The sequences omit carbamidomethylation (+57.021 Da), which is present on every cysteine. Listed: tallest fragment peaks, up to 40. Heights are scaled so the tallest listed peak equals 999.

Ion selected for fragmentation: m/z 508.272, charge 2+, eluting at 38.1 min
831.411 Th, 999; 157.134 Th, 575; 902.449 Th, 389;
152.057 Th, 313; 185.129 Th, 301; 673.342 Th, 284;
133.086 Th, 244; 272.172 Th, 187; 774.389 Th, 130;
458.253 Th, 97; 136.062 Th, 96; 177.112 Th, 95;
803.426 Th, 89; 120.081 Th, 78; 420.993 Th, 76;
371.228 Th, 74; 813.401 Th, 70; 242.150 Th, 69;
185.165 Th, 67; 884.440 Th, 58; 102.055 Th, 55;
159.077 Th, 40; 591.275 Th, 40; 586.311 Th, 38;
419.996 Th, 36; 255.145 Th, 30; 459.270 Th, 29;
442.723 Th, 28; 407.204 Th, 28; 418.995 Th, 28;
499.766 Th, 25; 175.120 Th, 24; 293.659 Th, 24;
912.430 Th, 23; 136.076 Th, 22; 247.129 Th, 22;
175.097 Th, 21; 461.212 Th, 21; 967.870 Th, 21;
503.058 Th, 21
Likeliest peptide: LAGTSQWPR, probability 99%
PTMs: none
Elemental formula: C45H70N14O13
Calculated monoisotopic mass: 1014.5247 Da
Explained intensity: 69%
Cleavages seen: 8 of 8
From protein: Transcription factor E2-alpha (TCF3, P15923)
Position in protein: 363-371
Protein's organism: Homo sapiens
Measured neutral mass: 1014.529 Da
Fragment ions:
- y1 +R, 175.12
- y2 +P, 272.17
- y3 +W, 458.25
- y4 +Q, 586.31
- y4++, 293.66
- y5 +S, 673.34
- y6 +T, 774.39
- y7 +G, 831.41
- y8 +A, 902.45
- b2 +LA, 185.13
- b3 +G, 242.15
- y2-NH3, 255.15
- y7-H2O, 813.40
- y7-H2O++, 407.20
- y8-H2O, 884.44
- y8-H2O++, 442.72
- a2, 157.13
- int GT, 159.08

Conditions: The sample is from Homo sapiens. Fragmented by HCD.